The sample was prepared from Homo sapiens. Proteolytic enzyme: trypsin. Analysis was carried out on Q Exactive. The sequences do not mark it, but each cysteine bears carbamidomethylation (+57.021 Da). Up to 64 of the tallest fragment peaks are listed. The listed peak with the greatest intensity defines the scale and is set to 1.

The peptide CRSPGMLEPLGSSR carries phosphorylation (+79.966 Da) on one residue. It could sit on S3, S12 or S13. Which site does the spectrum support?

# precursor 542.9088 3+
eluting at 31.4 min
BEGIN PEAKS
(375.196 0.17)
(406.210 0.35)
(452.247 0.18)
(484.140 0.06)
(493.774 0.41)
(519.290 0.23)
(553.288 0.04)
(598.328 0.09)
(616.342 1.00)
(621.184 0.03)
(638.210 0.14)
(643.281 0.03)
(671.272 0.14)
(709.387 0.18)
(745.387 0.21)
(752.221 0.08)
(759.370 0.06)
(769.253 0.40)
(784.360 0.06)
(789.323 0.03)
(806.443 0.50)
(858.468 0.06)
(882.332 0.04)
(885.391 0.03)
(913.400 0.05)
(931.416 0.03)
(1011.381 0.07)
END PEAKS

It is on S3, making the peptide CRS[Phospho]PGMLEPLGSSR. Ion evidence (y4 at 406.210, y6 at 616.342 and b6 at 769.253) fits S3, not S12. When tested against y4 at 406.210, y6 at 616.342 and b6 at 769.253, the placement at S3 holds and the placement at S13 does not.

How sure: 99%
Annotation:
- 406.210: y4
- 484.140: b3
- 519.290: y5
- 598.328: y6-H2O
- 616.342: y6
- 621.184: b5-NH3
- 638.210: b5
- 671.272: b6-H3PO4
- 745.387: y7
- 752.221: b6-NH3
- 769.253: b6
- 784.360: b7-H3PO4
- 858.468: y8
- 882.332: b7
- 913.400: b8-H3PO4
- 1011.381: b8